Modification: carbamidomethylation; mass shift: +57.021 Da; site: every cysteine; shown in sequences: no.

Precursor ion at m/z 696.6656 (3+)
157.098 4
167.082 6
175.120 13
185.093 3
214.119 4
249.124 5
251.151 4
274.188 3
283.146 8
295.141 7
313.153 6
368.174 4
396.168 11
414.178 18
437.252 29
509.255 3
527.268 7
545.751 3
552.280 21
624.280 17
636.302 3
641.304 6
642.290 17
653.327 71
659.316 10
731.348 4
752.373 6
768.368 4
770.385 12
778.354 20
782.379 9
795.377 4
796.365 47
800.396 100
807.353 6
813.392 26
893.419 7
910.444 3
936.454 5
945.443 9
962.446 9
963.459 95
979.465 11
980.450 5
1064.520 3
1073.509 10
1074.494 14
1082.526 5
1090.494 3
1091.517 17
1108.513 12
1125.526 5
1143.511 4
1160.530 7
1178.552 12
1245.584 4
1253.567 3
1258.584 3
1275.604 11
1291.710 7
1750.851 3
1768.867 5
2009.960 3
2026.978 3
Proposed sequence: no confident match

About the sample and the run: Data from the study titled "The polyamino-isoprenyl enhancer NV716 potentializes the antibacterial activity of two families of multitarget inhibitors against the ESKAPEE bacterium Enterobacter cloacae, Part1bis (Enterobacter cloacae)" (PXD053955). Sample from Enterobacter cloacae. The sample: strain: ATCC 23355; material: cell lysate; extract: streptavidin enrichment of click-labelled proteins. Digestion protease: trypsin. The instrument was Q Exactive Plus. Where isotope peaks gave a fragment's charge, it was converted to its singly charged m/z.